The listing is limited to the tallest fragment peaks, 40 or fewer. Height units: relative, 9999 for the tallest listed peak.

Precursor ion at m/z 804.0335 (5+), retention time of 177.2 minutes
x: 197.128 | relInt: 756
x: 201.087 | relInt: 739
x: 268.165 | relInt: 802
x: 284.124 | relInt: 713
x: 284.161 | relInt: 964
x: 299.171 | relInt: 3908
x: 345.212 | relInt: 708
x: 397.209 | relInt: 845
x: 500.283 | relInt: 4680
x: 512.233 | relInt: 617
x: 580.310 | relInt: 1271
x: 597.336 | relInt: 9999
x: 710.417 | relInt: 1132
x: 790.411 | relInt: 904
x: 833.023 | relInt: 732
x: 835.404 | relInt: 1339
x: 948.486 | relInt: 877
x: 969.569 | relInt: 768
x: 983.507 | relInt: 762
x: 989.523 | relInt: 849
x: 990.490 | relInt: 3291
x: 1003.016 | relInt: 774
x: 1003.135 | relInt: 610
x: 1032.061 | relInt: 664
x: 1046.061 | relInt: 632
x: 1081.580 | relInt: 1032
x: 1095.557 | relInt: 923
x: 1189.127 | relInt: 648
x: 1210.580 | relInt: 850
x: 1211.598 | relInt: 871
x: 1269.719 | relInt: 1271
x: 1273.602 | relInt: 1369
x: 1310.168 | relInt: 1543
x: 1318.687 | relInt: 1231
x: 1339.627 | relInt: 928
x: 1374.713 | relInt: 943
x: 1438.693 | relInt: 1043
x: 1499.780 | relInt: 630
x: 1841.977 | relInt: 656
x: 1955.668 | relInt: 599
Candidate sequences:
1. AEYIRDIEPGEILLIDHLAVDNEKPVSLYLPPVER (high)
Modified residues: none
Elemental formula: C183H291N45O56
Mass error: +0.1 ppm
Protein match: Amidophosphoribosyltransferase (purF, Q8KFL3)
Explained peaks: [(500.283, "y4"), (597.336, "y5"), (299.171, "y5^2"), (710.417, "y6"), (1269.719, "y11"), (201.087, "b2"), (990.490, "b8"), (1273.602, "b11"), (1499.780, "b13"), (989.523, "b17^2"), (1046.061, "b18^2"), (1081.580, "b19^2"), (1310.168, "b23^2"), (580.310, "y5-NH3"), (197.128, "int PV"), (284.124, "int EPG"), (284.161, "int PVS"), (397.209, "int IEPG")]

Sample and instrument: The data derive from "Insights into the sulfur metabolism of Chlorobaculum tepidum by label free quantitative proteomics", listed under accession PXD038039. Organism of origin: Chlorobaculum tepidum TLS. Experimental condition: material: whole cell lysate; time: 40 hours post incubation. The digestion used trypsin. Which fragmentation method? HCD.